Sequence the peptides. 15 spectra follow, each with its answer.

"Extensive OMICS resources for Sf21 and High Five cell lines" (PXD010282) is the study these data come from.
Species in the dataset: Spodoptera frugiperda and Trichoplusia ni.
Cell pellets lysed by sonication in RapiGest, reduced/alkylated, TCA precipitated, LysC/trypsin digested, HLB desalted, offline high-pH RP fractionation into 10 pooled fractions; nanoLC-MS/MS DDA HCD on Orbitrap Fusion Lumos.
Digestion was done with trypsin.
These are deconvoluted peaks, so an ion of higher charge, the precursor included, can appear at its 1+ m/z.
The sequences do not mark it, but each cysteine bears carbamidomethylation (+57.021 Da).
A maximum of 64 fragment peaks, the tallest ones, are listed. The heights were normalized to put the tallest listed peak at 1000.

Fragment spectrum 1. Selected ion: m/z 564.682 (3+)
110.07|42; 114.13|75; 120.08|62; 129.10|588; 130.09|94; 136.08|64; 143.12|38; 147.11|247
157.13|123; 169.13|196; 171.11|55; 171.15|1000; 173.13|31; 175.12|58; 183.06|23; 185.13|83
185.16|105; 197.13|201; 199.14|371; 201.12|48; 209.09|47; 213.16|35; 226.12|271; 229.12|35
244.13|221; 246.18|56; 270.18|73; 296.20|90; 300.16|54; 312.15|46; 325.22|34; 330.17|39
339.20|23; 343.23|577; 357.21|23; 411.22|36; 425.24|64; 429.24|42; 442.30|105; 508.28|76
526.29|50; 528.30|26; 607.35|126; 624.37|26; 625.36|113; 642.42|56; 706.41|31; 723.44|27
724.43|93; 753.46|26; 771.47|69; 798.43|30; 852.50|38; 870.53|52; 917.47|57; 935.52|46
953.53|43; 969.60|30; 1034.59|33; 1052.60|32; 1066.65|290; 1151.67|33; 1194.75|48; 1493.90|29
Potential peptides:
1) VVALDKPVVETVVPVK: 0.99
Annotation: y1 = 147.11 | y2 = 246.18 | y3 = 343.23 | y4 = 442.30 | y6 = 642.42 | y7 = 771.47 | y8 = 870.53 | y9 = 969.60 | y10 = 1066.65 | y11 = 1194.75 | y14 = 1493.90 | b2 = 199.14 | b3 = 270.18 | b7 = 723.44 | b11 = 1151.67 | y1-H2O = 129.10 | y1-NH3 = 130.09 | y3-H2O = 325.22 | y7-H2O = 753.46 | b7-NH3 = 706.41 | a2 = 171.15 | int VA-CO = 143.12 | int AL-CO = 157.13 | int PV-CO = 169.13 | int VA = 171.11 | int TV-CO = 173.13 | int AL = 185.13 | int PV = 197.13 | int TV = 201.12 | int LD = 229.12 | int DK = 244.13 | int PVV = 296.20 | int ALD = 300.16 | int VET-H2O = 312.15 | int VET = 330.17 | int LDK = 357.21 | int PVVE = 425.24 | int VVET = 429.24 | int PVVET = 526.29 | int PVVETV = 625.36

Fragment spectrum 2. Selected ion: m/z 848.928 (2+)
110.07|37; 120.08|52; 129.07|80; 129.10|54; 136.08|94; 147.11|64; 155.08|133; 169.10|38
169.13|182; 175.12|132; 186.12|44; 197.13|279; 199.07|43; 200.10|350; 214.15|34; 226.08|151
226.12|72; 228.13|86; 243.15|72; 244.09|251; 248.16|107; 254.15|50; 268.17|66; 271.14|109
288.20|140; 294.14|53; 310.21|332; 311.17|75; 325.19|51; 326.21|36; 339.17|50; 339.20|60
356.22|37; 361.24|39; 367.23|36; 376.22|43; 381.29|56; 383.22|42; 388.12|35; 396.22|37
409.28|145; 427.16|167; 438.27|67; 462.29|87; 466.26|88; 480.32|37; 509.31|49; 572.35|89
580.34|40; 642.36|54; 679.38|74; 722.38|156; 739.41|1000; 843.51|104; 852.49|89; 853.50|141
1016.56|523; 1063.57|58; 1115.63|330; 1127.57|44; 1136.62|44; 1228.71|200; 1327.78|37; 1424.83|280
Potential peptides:
1) ENINVEEM[Oxidation]FLTITK: 0.90
Annotation: y1 = 147.11 | y2 = 248.16 | y3 = 361.24 | y4 = 462.29 | y9 = 1127.57 | b2 = 244.09 | y1-H2O = 129.10 | y9-CH4SO = 1063.57 | b2-H2O = 226.08 | b3-H2O = 339.17 | imm(F) = 120.08

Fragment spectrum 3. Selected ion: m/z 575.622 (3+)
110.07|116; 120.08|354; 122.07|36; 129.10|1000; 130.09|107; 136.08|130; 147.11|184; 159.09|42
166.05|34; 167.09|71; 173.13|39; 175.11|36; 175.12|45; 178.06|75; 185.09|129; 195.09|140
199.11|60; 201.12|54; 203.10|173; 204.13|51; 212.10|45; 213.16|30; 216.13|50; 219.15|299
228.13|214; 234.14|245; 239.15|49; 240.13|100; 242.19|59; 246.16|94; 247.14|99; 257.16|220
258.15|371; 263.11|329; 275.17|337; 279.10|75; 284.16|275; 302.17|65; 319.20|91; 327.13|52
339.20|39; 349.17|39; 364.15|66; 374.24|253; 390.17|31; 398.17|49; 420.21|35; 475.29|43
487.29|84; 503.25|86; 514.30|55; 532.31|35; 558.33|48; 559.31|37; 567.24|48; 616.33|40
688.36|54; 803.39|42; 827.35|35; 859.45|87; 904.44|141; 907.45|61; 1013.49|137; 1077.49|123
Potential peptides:
1) KYDLKPNDAIM[Oxidation]ADSK: 0.99
Annotation: y1 = 147.11 | y2 = 234.14 | y3 = 349.17 | y4 = 420.21 | y5 = 567.24 | y10 = 1077.49 | y1-H2O = 129.10 | y1-NH3 = 130.09 | y2-H2O = 216.13 | y6-CH4SO = 616.33 | y10-CH4SO = 1013.49 | b3-NH3 = 390.17 | b4-NH3 = 503.25 | imm(Y) = 136.08

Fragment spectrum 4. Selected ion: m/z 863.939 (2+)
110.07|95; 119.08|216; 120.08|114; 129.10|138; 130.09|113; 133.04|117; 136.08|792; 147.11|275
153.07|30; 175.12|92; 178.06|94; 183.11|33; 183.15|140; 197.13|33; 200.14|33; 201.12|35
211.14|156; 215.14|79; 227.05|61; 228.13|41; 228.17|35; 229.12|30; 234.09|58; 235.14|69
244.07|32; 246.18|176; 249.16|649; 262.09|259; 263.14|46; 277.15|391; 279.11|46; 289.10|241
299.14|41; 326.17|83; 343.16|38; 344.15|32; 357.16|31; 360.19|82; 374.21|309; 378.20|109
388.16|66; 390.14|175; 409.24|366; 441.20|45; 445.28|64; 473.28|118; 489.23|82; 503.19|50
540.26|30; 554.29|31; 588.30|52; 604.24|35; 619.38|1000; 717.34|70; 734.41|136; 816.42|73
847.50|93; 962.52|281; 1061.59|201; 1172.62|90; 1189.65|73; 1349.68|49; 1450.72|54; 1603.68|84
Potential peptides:
1) YLTCQVDIDPIYVK: 0.99
Annotation: y1 = 147.11 | y2 = 246.18 | y3 = 409.24 | y5 = 619.38 | y6 = 734.41 | y7 = 847.50 | y8 = 962.52 | y9 = 1061.59 | y10 = 1189.65 | y11 = 1349.68 | y12 = 1450.72 | b2 = 277.15 | b3 = 378.20 | y1-H2O = 129.10 | y1-NH3 = 130.09 | y2-H2O = 228.17 | y10-NH3 = 1172.62 | b3-H2O = 360.19 | a2 = 249.16 | int PI-CO = 183.15 | int LT-H2O = 197.13 | int QV-CO = 200.14 | int DI-CO = 201.12 | int PI = 211.14 | int LT = 215.14 | int QV = 228.13 | int DI = 229.12 | int TC-CO = 234.09 | int YV-CO = 235.14 | int TC-H2O = 244.07 | int TC = 262.09 | int YV = 263.14 | int CQ = 289.10 | int IDP = 326.17 | int QVD = 343.16 | int DID = 344.15 | int PIY = 374.21 | int CQV = 388.16 | int TCQ = 390.14 | int DIDP = 441.20 | int PIYV = 473.28 | imm(C(cam)) = 133.04 | imm(Y) = 136.08

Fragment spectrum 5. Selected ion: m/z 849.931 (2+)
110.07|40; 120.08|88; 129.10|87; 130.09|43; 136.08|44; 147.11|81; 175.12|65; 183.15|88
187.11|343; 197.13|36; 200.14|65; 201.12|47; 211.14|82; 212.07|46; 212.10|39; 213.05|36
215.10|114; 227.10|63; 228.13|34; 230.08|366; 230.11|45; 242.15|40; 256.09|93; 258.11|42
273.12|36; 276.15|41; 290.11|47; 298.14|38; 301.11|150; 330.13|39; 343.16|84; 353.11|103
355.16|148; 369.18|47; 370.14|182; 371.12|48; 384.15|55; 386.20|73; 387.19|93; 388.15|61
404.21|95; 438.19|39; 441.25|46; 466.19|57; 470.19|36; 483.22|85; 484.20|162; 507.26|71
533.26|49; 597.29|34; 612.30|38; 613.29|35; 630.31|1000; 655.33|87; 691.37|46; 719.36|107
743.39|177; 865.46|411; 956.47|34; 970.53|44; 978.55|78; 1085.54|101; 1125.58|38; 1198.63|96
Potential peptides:
1) DNASLLDNLLPEQEK: 0.99
Annotation: y1 = 147.11 | y2 = 276.15 | y3 = 404.21 | y4 = 533.26 | y5 = 630.31 | y6 = 743.39 | y8 = 970.53 | y9 = 1085.54 | y10 = 1198.63 | b2 = 230.08 | b3 = 301.11 | b4 = 388.15 | b9 = 956.47 | y1-H2O = 129.10 | y1-NH3 = 130.09 | y3-H2O = 386.20 | y3-NH3 = 387.19 | y5-H2O = 612.30 | y5-NH3 = 613.29 | y12-NH3++ = 691.37 | b2-H2O = 212.07 | b2-NH3 = 213.05 | b4-H2O = 370.14 | b4-NH3 = 371.12 | b5-H2O = 483.22 | b5-NH3 = 484.20 | b6-NH3 = 597.29 | a3 = 273.12 | int LP-CO = 183.15 | int NL-CO = 200.14 | int SL = 201.12 | int LP = 211.14 | int PE = 227.10 | int NL = 228.13 | int EQ = 258.11 | int LDN = 343.16 | int PEQ = 355.16

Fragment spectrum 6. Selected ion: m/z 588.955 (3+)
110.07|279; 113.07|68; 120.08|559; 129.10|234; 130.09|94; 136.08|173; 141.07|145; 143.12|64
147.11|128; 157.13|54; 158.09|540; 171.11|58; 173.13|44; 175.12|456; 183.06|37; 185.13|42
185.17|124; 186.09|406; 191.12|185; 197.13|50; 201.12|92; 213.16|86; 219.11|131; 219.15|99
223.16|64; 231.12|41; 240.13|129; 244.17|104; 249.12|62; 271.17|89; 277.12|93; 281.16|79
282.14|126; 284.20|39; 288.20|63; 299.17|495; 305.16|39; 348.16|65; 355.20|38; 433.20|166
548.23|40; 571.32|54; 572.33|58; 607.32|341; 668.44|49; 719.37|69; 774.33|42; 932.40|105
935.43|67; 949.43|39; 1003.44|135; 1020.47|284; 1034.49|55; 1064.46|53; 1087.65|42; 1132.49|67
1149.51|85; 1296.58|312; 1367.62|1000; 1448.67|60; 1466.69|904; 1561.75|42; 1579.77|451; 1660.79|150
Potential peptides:
1) NALVAFEAGTSRDEER: 0.99
Annotation: y1 = 175.12 | y3 = 433.20 | y4 = 548.23 | y8 = 949.43 | y9 = 1020.47 | y10 = 1149.51 | y11 = 1296.58 | y12 = 1367.62 | y13 = 1466.69 | y14 = 1579.77 | b2 = 186.09 | b3 = 299.17 | y6-NH3 = 774.33 | y8-NH3 = 932.40 | y9-NH3 = 1003.44 | y10-NH3 = 1132.49 | y13-H2O = 1448.67 | y14-H2O = 1561.75 | b3-H2O = 281.16 | b3-NH3 = 282.14 | a2 = 158.09 | a3 = 271.17 | int VA-CO = 143.12 | int AL-CO = 157.13 | int VA = 171.11 | int AL = 185.13 | int LV-CO = 185.17 | int AF-CO = 191.12 | int LV = 213.16 | int AF = 219.11 | int FE-CO = 249.12 | int FE = 277.12 | int ALV = 284.20 | int AFE = 348.16 | imm(F) = 120.08

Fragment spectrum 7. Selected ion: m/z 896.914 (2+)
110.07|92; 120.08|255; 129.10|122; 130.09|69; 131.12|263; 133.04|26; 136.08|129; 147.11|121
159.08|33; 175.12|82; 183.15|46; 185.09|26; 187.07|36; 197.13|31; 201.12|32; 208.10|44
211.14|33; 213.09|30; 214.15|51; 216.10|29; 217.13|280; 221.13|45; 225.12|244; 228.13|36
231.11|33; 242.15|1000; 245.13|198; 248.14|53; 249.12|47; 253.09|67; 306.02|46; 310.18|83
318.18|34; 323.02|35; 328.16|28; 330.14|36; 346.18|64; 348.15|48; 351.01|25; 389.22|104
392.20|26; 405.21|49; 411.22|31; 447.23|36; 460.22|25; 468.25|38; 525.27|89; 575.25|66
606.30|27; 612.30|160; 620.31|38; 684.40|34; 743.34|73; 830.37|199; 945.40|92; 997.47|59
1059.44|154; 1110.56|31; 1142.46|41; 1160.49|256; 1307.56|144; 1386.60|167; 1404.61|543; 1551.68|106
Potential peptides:
1) IQFPFTNDSMSGGTYK: 0.99
Annotation: y1 = 147.11 | y2 = 310.18 | y3 = 411.22 | y4 = 468.25 | y5 = 525.27 | y6 = 612.30 | y7 = 743.34 | y8 = 830.37 | y9 = 945.40 | y10 = 1059.44 | y11 = 1160.49 | y12 = 1307.56 | y13 = 1404.61 | y14 = 1551.68 | b2 = 242.15 | b3 = 389.22 | y1-H2O = 129.10 | y1-NH3 = 130.09 | y13-H2O = 1386.60 | b2-NH3 = 225.12 | a2 = 214.15 | int GT = 159.08 | int TN = 216.10 | int FP-CO = 217.13 | int FT-CO = 221.13 | int FT-H2O = 231.11 | int FP = 245.13 | int FT = 249.12 | int PFT-H2O = 328.16 | int PFT = 346.18 | int FPF = 392.20 | int PFTN = 460.22 | int PFTND = 575.25 | imm(F) = 120.08 | imm(Y) = 136.08

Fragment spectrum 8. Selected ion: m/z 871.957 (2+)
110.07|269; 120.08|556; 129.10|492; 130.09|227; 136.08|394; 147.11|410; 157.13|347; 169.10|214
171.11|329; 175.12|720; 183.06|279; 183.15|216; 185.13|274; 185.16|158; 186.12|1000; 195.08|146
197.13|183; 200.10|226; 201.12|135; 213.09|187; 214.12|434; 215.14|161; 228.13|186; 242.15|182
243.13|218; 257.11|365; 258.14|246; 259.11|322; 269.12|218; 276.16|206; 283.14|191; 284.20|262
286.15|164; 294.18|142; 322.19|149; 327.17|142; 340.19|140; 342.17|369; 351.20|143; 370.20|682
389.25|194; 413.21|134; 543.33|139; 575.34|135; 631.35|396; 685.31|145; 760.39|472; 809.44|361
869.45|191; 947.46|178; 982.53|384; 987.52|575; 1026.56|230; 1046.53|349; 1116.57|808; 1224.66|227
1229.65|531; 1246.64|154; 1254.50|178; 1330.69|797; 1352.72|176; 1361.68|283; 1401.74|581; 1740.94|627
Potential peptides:
1) NVQATLENIENQLTR: 0.99
Annotation: y1 = 175.12 | y2 = 276.16 | y3 = 389.25 | y5 = 631.35 | y6 = 760.39 | y8 = 987.52 | y9 = 1116.57 | y10 = 1229.65 | y11 = 1330.69 | y12 = 1401.74 | b2 = 214.12 | b3 = 342.17 | b4 = 413.21 | a2 = 186.12

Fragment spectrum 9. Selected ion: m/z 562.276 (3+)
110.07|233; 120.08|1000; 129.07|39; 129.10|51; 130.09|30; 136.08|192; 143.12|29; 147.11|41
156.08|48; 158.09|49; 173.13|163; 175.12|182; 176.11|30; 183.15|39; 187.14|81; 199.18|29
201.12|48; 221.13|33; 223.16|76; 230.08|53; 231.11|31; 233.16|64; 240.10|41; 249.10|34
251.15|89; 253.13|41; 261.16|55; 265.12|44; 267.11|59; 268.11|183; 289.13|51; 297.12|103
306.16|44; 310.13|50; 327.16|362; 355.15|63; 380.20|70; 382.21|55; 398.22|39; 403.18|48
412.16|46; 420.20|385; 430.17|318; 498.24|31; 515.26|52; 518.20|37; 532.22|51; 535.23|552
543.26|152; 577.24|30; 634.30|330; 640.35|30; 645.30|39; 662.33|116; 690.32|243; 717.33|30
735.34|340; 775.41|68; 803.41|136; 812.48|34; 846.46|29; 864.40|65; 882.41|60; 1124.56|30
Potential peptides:
1) YEHIFLFTVDNMR: 0.99
Annotation: y1 = 175.12 | y2 = 306.16 | y3 = 420.20 | y4 = 535.23 | y5 = 634.30 | y6 = 735.34 | y7 = 882.41 | b3 = 430.17 | b4 = 543.26 | b5 = 690.32 | b6 = 803.41 | y1-NH3 = 158.09 | y2-NH3 = 289.13 | y3-NH3 = 403.18 | y4-NH3 = 518.20 | y6-H2O = 717.33 | y7-H2O = 864.40 | y9-H2O = 1124.56 | b3-H2O = 412.16 | a2 = 265.12 | a4 = 515.26 | a5 = 662.33 | a6 = 775.41 | int TV-CO = 173.13 | int TV = 201.12 | int HI-CO = 223.16 | int DN = 230.08 | int IF-CO = 233.16 | int EH-H2O = 249.10 | int HI = 251.15 | int IF = 261.16 | int EH = 267.11 | int HIF = 398.22 | imm(H) = 110.07 | imm(F) = 120.08 | imm(Y) = 136.08

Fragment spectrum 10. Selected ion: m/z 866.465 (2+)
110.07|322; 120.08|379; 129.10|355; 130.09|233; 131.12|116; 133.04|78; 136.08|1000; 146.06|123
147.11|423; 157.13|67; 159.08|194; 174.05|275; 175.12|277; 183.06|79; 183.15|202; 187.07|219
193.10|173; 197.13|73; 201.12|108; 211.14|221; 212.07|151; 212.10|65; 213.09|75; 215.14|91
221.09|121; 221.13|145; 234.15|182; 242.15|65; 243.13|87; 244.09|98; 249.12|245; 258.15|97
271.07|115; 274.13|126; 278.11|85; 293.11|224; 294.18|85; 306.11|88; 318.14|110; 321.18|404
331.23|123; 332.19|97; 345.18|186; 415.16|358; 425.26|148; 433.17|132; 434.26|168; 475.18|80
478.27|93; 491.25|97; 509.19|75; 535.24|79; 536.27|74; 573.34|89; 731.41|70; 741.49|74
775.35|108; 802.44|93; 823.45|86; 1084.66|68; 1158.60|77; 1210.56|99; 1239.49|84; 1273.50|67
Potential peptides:
1) GYYSLETLTLLM[Oxidation]ALK: 0.90
Annotation: y1 = 147.11 | y3 = 331.23 | y4 = 478.27 | b2 = 221.09 | y1-H2O = 129.10 | y1-NH3 = 130.09 | y10-CH4SO = 1084.66 | a2 = 193.10 | imm(Y) = 136.08

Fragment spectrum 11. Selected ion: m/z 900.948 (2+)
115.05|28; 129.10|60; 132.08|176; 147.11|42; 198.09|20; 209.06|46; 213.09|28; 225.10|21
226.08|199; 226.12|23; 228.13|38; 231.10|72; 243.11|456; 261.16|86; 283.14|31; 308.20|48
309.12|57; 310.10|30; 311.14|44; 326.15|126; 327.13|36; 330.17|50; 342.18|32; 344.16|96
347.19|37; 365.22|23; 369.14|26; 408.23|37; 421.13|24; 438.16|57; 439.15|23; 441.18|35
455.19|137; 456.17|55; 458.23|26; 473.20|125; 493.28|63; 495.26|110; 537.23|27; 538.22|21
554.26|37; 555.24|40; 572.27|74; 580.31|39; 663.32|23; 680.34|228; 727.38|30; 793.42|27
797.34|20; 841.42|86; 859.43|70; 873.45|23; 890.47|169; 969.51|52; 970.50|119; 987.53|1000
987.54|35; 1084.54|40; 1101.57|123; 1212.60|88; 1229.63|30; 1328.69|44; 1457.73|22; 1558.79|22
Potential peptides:
1) NQTEVQNPPIGQSFNK: 0.99
Annotation: y1 = 147.11 | y2 = 261.16 | y3 = 408.23 | y4 = 495.26 | y6 = 680.34 | y7 = 793.42 | y8 = 890.47 | y9 = 987.53 | y10 = 1101.57 | y11 = 1229.63 | y12 = 1328.69 | y13 = 1457.73 | y14 = 1558.79 | b2 = 243.11 | b3 = 344.16 | b4 = 473.20 | b5 = 572.27 | y1-H2O = 129.10 | y6-NH3 = 663.32 | y8-NH3 = 873.45 | y9-H2O = 969.51 | y9-NH3 = 970.50 | y10-NH3 = 1084.54 | y11-NH3 = 1212.60 | b2-H2O = 225.10 | b2-NH3 = 226.08 | b3-H2O = 326.15 | b3-NH3 = 327.13 | b4-H2O = 455.19 | b4-NH3 = 456.17 | b5-H2O = 554.26 | b5-NH3 = 555.24 | b7-NH3 = 797.34 | int TE-H2O = 213.09 | int VQ = 228.13 | int TE = 231.10 | int PPI = 308.20 | int TEV = 330.17 | int VQN = 342.18 | int PPIG = 365.22 | int QTEV = 458.23 | int PPIGQ = 493.28 | int PPIGQS = 580.31

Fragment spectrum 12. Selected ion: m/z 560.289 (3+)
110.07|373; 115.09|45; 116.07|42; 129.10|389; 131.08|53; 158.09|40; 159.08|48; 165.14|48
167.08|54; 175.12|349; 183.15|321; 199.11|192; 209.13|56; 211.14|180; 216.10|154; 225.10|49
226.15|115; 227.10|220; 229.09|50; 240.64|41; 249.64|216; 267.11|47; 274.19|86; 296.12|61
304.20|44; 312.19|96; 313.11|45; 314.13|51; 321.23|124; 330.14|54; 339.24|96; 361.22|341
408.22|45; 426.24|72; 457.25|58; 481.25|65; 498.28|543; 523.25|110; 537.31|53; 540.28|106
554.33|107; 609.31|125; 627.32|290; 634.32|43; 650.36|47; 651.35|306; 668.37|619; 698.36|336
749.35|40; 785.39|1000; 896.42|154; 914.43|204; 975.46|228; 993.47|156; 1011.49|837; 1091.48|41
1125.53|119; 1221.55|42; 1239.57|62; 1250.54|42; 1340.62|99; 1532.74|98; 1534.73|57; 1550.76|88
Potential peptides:
1) KPLTNNPESAEHSVR: 0.99
Annotation: y1 = 175.12 | y2 = 274.19 | y3 = 361.22 | y4 = 498.28 | y4++ = 249.64 | y5 = 627.32 | y6 = 698.36 | y7 = 785.39 | y8 = 914.43 | y9 = 1011.49 | y10 = 1125.53 | y11 = 1239.57 | y12 = 1340.62 | y14 = 1550.76 | b2 = 226.15 | b3 = 339.24 | b5 = 554.33 | b6 = 668.37 | y1-NH3 = 158.09 | y4-NH3 = 481.25 | y4-H2O++ = 240.64 | y5-H2O = 609.31 | y8-H2O = 896.42 | y9-H2O = 993.47 | y11-H2O = 1221.55 | y14-H2O = 1532.74 | b2-NH3 = 209.13 | b3-H2O = 321.23 | b5-NH3 = 537.31 | b6-H2O = 650.36 | b6-NH3 = 651.35 | int SA-CO = 131.08 | int SA = 159.08 | int PL-CO = 183.15 | int PE-CO = 199.11 | int PL = 211.14 | int TN = 216.10 | int HS = 225.10 | int PE = 227.10 | int NN = 229.09 | int EH = 267.11 | int PES-H2O = 296.12 | int PLT = 312.19 | int PES = 314.13 | int TNN = 330.14 | int PLTNN = 540.28 | imm(H) = 110.07

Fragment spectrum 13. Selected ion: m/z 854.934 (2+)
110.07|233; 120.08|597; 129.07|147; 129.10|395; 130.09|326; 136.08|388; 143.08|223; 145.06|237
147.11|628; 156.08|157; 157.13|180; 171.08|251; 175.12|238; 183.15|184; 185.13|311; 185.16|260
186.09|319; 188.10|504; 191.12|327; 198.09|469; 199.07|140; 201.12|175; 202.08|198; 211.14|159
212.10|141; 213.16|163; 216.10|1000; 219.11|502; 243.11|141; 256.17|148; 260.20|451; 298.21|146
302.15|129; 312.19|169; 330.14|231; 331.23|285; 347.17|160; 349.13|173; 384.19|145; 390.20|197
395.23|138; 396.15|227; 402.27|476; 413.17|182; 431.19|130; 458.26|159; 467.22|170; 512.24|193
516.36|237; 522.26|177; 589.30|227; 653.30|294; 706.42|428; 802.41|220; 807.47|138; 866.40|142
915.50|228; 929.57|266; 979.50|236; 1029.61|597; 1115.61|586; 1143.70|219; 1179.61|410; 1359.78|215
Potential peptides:
1) SGGQTVSLLNVMM[Oxidation]DLK: 0.95
Annotation: y1 = 147.11 | y2 = 260.20 | y4 = 522.26 | y5 = 653.30 | y8 = 979.50 | y10 = 1179.61 | b2 = 145.06 | b3 = 202.08 | b4 = 330.14 | b5 = 431.19 | y1-H2O = 129.10 | y1-NH3 = 130.09 | y4-CH4SO = 458.26 | y5-CH4SO = 589.30 | y8-CH4SO = 915.50 | y10-CH4SO = 1115.61 | y15-H2O++ = 802.41 | b5-H2O = 413.17 | b6-H2O = 512.24 | a4 = 302.15 | int GGQ = 243.11

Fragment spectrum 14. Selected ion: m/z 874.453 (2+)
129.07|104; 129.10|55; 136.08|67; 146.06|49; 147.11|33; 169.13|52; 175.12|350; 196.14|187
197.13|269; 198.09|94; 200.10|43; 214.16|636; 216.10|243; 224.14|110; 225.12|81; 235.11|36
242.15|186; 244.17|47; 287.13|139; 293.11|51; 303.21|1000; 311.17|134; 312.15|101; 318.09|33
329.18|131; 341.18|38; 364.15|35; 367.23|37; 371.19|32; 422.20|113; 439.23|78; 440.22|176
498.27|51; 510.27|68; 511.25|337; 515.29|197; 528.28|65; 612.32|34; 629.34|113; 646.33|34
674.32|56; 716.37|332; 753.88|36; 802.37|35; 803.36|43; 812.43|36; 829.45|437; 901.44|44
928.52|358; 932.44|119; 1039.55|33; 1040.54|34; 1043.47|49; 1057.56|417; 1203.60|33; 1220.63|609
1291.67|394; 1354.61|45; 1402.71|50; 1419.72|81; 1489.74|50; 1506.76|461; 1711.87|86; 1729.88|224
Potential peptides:
1) QISQAYEVLSNPDKR: 0.99
Annotation: y1 = 175.12 | y2 = 303.21 | y4 = 515.29 | y5 = 629.34 | y6 = 716.37 | y7 = 829.45 | y8 = 928.52 | y9 = 1057.56 | y10 = 1220.63 | y11 = 1291.67 | y11++ = 646.33 | y12 = 1419.72 | y13 = 1506.76 | y13++ = 753.88 | b2 = 242.15 | b3 = 329.18 | b5 = 528.28 | y4-NH3 = 498.27 | y5-NH3 = 612.32 | y7-NH3 = 812.43 | y9-H2O = 1039.55 | y9-NH3 = 1040.54 | y10-NH3 = 1203.60 | y12-NH3 = 1402.71 | y13-NH3 = 1489.74 | b2-H2O = 224.14 | b2-NH3 = 225.12 | b3-H2O = 311.17 | b3-NH3 = 312.15 | b4-H2O = 439.23 | b4-NH3 = 440.22 | b5-H2O = 510.27 | b5-NH3 = 511.25 | b6-NH3 = 674.32 | b7-H2O = 802.37 | b7-NH3 = 803.36 | b8-H2O = 901.44 | a2 = 214.16 | int SQ-H2O = 198.09 | int QA = 200.10 | int SQ = 216.10 | int AY = 235.11 | int SQA = 287.13 | int YE = 293.11 | int PDK = 341.18 | int AYE = 364.15 | imm(Y) = 136.08

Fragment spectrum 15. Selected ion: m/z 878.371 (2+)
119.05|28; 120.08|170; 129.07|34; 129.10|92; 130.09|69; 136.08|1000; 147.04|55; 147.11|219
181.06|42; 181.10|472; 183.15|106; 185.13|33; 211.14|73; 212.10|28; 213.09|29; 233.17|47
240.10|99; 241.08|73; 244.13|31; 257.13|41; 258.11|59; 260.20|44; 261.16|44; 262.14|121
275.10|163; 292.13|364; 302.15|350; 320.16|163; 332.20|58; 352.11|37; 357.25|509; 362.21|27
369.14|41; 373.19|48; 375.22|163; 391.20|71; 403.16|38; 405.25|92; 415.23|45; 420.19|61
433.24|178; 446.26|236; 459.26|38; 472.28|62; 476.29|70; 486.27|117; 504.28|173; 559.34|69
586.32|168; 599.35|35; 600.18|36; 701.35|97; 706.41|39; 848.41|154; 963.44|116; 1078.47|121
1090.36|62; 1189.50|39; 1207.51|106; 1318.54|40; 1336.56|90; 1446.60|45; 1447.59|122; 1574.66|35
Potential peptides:
1) YQQEEDDFDNDPIK: 0.99
Annotation: y1 = 147.11 | y2 = 260.20 | y3 = 357.25 | y4 = 472.28 | y5 = 586.32 | y6 = 701.35 | y7 = 848.41 | y8 = 963.44 | y9 = 1078.47 | y10 = 1207.51 | y11 = 1336.56 | b2 = 292.13 | b3 = 420.19 | y1-H2O = 129.10 | y1-NH3 = 130.09 | y10-H2O = 1189.50 | y11-H2O = 1318.54 | y12-H2O = 1446.60 | y12-NH3 = 1447.59 | y13-H2O = 1574.66 | b2-NH3 = 275.10 | b3-NH3 = 403.16 | int PI-CO = 183.15 | int PI = 211.14 | int DP = 213.09 | int QE-H2O = 240.10 | int QQ = 257.13 | int QE = 258.11 | imm(F) = 120.08 | imm(Y) = 136.08